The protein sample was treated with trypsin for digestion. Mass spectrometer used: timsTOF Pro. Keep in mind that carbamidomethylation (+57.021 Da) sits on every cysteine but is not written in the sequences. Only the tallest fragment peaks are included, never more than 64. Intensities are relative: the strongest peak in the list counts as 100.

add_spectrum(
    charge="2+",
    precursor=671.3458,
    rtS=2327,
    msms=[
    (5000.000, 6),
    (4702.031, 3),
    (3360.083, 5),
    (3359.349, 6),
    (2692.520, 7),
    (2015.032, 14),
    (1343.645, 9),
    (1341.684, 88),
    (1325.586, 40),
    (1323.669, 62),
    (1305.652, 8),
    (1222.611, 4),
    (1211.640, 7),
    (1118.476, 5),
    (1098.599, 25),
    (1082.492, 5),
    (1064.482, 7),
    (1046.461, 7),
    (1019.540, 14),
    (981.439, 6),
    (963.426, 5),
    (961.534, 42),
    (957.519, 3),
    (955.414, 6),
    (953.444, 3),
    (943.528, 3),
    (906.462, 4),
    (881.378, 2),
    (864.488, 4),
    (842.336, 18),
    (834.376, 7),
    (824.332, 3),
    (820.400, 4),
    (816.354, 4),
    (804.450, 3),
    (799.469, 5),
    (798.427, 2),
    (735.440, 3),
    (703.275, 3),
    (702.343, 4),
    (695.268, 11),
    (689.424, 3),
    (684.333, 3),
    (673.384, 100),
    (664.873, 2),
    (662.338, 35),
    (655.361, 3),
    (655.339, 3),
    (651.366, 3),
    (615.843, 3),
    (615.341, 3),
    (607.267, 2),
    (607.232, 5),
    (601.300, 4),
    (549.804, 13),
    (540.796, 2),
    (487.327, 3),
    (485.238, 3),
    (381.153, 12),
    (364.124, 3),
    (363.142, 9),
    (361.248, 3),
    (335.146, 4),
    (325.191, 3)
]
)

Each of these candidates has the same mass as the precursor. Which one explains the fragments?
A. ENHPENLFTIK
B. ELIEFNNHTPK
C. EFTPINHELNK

Candidate A: ENHPENLFTIK. b and y ions that find a matching peak: 10 for A, 0 for B and 1 for C.

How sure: 99%
Interpreted peaks: 361.248 y3, 363.142 b3-H2O, 364.124 b3-NH3, 381.153 b3, 540.796 y9-H2O++, 549.804 y9++, 601.300 internal PENLF, 662.338 parent-H2O++, 702.343 internal PENLFT, 703.275 b6-H2O, 735.440 y6, 816.354 b7-H2O, 834.376 b7, 864.488 y7, 943.528 y8-H2O, 953.444 a8, 961.534 y8, 963.426 b8-H2O, 981.439 b8, 1064.482 b9-H2O, 1082.492 b9, 1098.599 y9, 1341.684 parent